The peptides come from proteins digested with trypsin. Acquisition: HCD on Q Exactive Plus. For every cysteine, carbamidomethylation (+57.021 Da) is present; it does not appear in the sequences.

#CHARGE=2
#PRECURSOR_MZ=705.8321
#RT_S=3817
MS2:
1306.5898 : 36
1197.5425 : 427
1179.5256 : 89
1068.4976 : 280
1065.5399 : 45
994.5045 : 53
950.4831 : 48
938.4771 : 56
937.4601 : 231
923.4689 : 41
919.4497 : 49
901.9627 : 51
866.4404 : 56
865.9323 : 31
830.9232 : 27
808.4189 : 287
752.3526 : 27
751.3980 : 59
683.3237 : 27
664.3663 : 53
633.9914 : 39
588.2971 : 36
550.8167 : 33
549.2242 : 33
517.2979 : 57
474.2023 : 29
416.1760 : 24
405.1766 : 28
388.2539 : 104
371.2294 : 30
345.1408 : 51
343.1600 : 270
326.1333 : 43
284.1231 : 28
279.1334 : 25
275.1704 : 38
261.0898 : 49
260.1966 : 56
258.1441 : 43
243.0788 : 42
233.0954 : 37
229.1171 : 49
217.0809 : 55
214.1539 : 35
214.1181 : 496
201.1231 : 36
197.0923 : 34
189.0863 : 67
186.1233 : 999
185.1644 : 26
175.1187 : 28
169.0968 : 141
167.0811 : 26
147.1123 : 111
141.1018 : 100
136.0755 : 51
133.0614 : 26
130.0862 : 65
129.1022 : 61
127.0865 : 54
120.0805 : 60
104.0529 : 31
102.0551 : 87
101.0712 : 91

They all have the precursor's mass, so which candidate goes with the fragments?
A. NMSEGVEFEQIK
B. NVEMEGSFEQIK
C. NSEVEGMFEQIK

Candidate B.

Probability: 0.99
Annotated peaks:
101.0712	Q immonium
102.0551	E immonium
104.0529	M immonium
120.0805	F immonium
129.1022	y1-H2O
130.0862	y1-NH3
147.1123	y1
186.1233	a2
197.0923	b2-NH3
201.1231	internal VE-CO
214.1181	b2
229.1171	internal VE
233.0954	internal EM-CO
243.0788	internal EM-H2O
260.1966	y2
261.0898	internal EM
326.1333	b3-NH3
343.1600	b3
371.2294	y3-NH3
388.2539	y3
405.1766	internal FEQ
474.2023	b4
517.2979	y4
664.3663	y5
751.3980	y6
808.4189	y7
919.4497	y8-H2O
937.4601	y8
1068.4976	y9
1179.5256	y10-H2O
1197.5425	y10